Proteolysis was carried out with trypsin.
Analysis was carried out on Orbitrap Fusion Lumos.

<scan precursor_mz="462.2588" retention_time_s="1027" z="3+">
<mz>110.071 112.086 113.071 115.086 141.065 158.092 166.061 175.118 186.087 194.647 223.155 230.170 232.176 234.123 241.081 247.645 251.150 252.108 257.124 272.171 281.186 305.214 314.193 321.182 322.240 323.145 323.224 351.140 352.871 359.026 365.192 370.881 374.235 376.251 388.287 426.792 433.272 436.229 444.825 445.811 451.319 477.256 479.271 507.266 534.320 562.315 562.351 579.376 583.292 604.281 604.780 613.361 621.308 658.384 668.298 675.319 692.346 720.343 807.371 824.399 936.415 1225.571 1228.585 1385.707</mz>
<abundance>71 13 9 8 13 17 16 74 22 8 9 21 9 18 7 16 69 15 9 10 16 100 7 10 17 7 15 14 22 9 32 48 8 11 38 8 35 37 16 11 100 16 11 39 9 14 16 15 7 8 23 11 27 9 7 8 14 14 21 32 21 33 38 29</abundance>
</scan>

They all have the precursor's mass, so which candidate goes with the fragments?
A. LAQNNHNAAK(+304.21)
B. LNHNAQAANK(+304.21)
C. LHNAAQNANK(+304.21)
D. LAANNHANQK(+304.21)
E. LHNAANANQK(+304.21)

Candidate E: LHNAANANQK(+304.21).

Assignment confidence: 99%
Marked peaks:
- 110.071: imm. H
- 223.155: a_2
- 251.150: b_2
- 257.124: internal NAA
- 305.214: cleaved tag
- 323.145: internal HNA
- 365.192: b_3
- 436.229: b_4
- 451.319: y_1
- 479.271: a_5
- 507.266: b_5
- 562.351: y_2-NH3
- 579.376: y_2
- 604.281: b_6-NH3
- 621.308: b_6
- 675.319: b_7-NH3
- 692.346: b_7